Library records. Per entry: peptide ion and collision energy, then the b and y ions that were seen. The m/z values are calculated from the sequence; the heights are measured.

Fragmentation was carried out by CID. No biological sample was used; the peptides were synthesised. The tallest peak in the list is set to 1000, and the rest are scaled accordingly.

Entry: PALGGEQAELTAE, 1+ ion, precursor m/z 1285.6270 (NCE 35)
525.267,130 (b6)
653.325,220 (b7)
724.362,250 (b8)
761.368,30 (y7)
853.405,650 (b9)
966.489,1000 (b10)
1004.453,40 (y10)
1067.537,610 (b11)
1117.537,80 (y11)
1138.574,580 (b12)

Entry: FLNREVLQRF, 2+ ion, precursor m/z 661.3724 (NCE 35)
261.160,10 (b2)
322.187,20 (y2)
450.246,30 (y3)
474.275,20 (y7^2+)
531.304,50 (b4)
563.330,50 (y4)
578.833,220 (b9^2+)
587.838,1000 (y9^2+)
759.415,60 (b6)
791.441,50 (y6)
872.499,70 (b7)
1000.557,70 (b8)

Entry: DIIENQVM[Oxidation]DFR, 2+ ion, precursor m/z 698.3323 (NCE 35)
229.118,74 (b2)
322.187,1000 (y2)
342.202,222 (b3)
437.214,444 (y3)
471.245,370 (b4)
584.250,926 (y4)
585.288,222 (b5)
640.819,111 (y10^2+)
683.318,148 (y5)
713.346,185 (b6)
812.415,296 (b7)
959.450,185 (b8)
1074.477,444 (b9)
1221.546,185 (b10)

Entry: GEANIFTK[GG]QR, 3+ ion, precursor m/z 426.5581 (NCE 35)
175.119,10 (y1)
187.071,180 (b2)
258.108,30 (b3)
273.161,30 (y3^2+)
303.178,70 (y2)
323.685,110 (y4^2+)
372.151,20 (b4)
397.219,210 (y5^2+)
453.761,60 (y6^2+)
485.235,50 (b5)
488.248,10 (b8^2+)
510.783,110 (y7^2+)
545.315,40 (y3)
546.301,1000 (y8^2+)
632.304,30 (b6)
646.363,50 (y4)
793.432,30 (y5)

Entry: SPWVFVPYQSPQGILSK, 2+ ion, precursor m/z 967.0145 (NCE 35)
347.229,20 (y3)
371.171,40 (b3)
470.240,50 (b4)
609.330,10 (y11^2+)
617.308,100 (b5)
716.377,310 (b6)
742.446,40 (y7)
829.478,70 (y8)
874.972,10 (y15^2+)
1104.551,30 (b9)
1120.600,20 (y10)
1191.583,20 (b10)
1217.652,1000 (y11)
1316.721,130 (y12)
1463.789,120 (y13)
1562.858,20 (y14)
1586.800,30 (b14)
1699.884,10 (b15)

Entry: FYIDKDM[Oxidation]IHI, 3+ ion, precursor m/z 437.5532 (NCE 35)
311.139,180 (b2)
386.705,40 (y6^2+)
391.690,10 (b6^2+)
424.223,30 (b3)
444.218,60 (y7^2+)
500.760,1000 (y8^2+)
582.292,260 (y9^2+)
590.279,50 (b9^2+)
644.307,10 (y5)

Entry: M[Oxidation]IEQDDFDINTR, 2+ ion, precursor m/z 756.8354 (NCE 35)
261.127,190 (b2)
276.167,100 (y2)
390.169,890 (b3)
440.712,30 (y7^2+)
498.225,710 (y8^2+)
503.294,390 (y4)
518.228,180 (b4)
618.321,550 (y5)
626.776,120 (y10^2+)
633.255,240 (b5)
683.318,50 (y11^2+)
748.282,540 (b6)
765.389,290 (y6)
880.416,420 (y7)
895.350,160 (b7)
995.443,870 (y8)
1010.377,250 (b8)
1123.501,1000 (y9)
1237.504,90 (b10)
1252.544,890 (y10)
1338.552,110 (b11)
1365.628,30 (y11)

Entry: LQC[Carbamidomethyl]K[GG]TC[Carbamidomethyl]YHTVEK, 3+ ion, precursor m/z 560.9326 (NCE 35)
242.150,130 (b2)
276.155,20 (y2)
307.169,10 (y5^2+)
373.187,10 (b5^2+)
375.224,20 (y3)
388.701,10 (y6^2+)
402.181,40 (b3)
453.202,10 (b6^2+)
468.716,40 (y7^2+)
476.271,60 (y4)
519.240,110 (y8^2+)
534.734,70 (b7^2+)
603.263,20 (b8^2+)
613.330,70 (y5)
640.309,180 (y9^2+)
644.318,30 (b4)
653.787,10 (b9^2+)
703.321,100 (b10^2+)
720.324,1000 (y10^2+)
745.366,20 (b5)
767.842,150 (b11^2+)
776.394,130 (y6)
784.353,120 (y11^2+)
905.397,10 (b6)
936.424,20 (y7)
1037.472,20 (y8)

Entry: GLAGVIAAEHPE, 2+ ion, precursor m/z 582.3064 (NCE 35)
242.150,30 (b3)
245.113,200 (y2)
299.171,50 (b4)
327.148,10 (y6^2+)
382.172,260 (y3)
383.690,40 (y7^2+)
398.240,460 (b5)
460.253,20 (b10^2+)
497.254,190 (y10^2+)
508.780,40 (b11^2+)
511.324,710 (b6)
653.398,910 (b8)
766.373,1000 (y7)
782.441,260 (b9)
865.441,60 (y8)
919.500,310 (b10)
922.463,140 (y9)
993.500,60 (y10)

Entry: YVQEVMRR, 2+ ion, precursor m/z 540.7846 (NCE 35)
175.119,511 (y1)
263.139,267 (b2)
281.168,200 (y4^2+)
331.220,67 (y2)
345.689,44 (y5^2+)
391.198,289 (b3)
409.719,489 (y6^2+)
453.729,44 (b7^2+)
459.253,333 (y7^2+)
462.261,222 (y3)
520.240,400 (b4)
561.329,422 (y4)
619.309,89 (b5)
690.372,222 (y5)
750.349,44 (b6)
818.430,267 (y6)
906.450,1000 (b7)

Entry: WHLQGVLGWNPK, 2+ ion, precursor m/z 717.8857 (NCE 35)
244.166,90 (y2)
324.146,600 (b2)
357.700,10 (y6^2+)
358.208,110 (y3)
361.193,10 (b6^2+)
407.235,30 (y7^2+)
435.745,10 (y8^2+)
437.230,330 (b3)
539.285,10 (b9^2+)
544.288,60 (y4)
556.317,10 (y10^2+)
565.288,130 (b4)
596.307,10 (b10^2+)
601.309,260 (y5)
622.310,50 (b5)
624.846,500 (y11^2+)
644.833,20 (b11^2+)
813.462,60 (y7)
834.462,180 (b7)
870.483,420 (y8)
891.484,60 (b8)
998.542,400 (y9)
1077.563,160 (b9)
1111.626,1000 (y10)
1191.606,190 (b10)
1248.685,10 (y11)

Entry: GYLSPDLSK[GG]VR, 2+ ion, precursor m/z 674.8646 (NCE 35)
221.092,70 (b2)
274.187,30 (y2)
334.176,120 (b3)
421.208,240 (b4)
464.764,420 (y7^2+)
508.280,320 (y8^2+)
516.325,70 (y3)
518.261,20 (b5)
564.822,190 (y9^2+)
603.357,150 (y4)
633.288,50 (b6)
646.354,40 (y10^2+)
716.441,70 (y5)
746.372,50 (b7)
831.468,50 (y6)
833.404,20 (b8)
928.521,1000 (y7)
1015.553,360 (y8)
1075.542,20 (b9)
1128.637,30 (y9)
1174.610,40 (b10)

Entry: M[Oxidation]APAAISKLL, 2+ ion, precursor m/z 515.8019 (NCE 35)
219.080,280 (b2)
245.186,80 (y2)
316.133,20 (b3)
373.281,70 (y3)
387.170,60 (b4)
393.713,90 (b8^2+)
406.766,430 (y8^2+)
442.284,170 (y9^2+)
450.255,950 (b9^2+)
458.207,130 (b5)
460.313,410 (y4)
571.291,350 (b6)
573.397,180 (y5)
644.434,130 (y6)
658.323,80 (b7)
715.471,40 (y7)
786.418,260 (b8)
812.524,1000 (y8)
883.561,20 (y9)
899.502,110 (b9)